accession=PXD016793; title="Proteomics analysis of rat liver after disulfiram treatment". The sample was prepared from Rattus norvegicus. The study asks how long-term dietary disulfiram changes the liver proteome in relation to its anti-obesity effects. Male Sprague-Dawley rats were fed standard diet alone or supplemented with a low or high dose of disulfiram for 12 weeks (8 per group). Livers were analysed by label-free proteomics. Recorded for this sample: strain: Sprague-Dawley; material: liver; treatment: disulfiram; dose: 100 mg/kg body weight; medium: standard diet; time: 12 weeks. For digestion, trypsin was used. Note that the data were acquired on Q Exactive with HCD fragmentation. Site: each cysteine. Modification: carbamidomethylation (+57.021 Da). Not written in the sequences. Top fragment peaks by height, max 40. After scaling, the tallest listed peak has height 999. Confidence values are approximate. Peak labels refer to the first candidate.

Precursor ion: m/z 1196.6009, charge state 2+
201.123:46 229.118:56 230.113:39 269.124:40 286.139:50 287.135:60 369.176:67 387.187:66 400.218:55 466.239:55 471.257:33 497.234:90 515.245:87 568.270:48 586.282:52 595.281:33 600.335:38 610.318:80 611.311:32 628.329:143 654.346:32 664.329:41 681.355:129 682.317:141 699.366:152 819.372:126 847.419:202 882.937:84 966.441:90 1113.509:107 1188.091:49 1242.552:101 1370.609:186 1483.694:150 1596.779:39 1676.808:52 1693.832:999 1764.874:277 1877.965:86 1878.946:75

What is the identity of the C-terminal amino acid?
Arginine, i.e. R.

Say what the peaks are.
m/z 201.123: a2
m/z 229.118: b2
m/z 230.113: int TQ
m/z 269.124: int GTQ-H2O
m/z 286.139: b3
m/z 287.135: int GTQ
m/z 369.176: b4-H2O
m/z 387.187: b4
m/z 400.218: int LGTQ
m/z 466.239: y3
m/z 497.234: b5-H2O
m/z 515.245: b5
m/z 595.281: y4
m/z 600.335: a6
m/z 610.318: b6-H2O
m/z 628.329: b6
m/z 681.355: b7-H2O
m/z 682.317: y5
m/z 699.366: b7
m/z 819.372: y6
m/z 847.419: y13++
m/z 882.937: y14++
m/z 966.441: y7
m/z 1113.509: y8
m/z 1188.091: precursor-NH3++
m/z 1242.552: y9
m/z 1370.609: y10
m/z 1483.694: y11
m/z 1596.779: y12
m/z 1676.808: y13-NH3
m/z 1693.832: y13
m/z 1764.874: y14
m/z 1877.965: y15

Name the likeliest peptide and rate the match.
DLGTQLAPIIQEFFHSEQYR, 0.99

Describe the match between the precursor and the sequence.
The expected m/z is 1196.6002, making the error +0.6 ppm.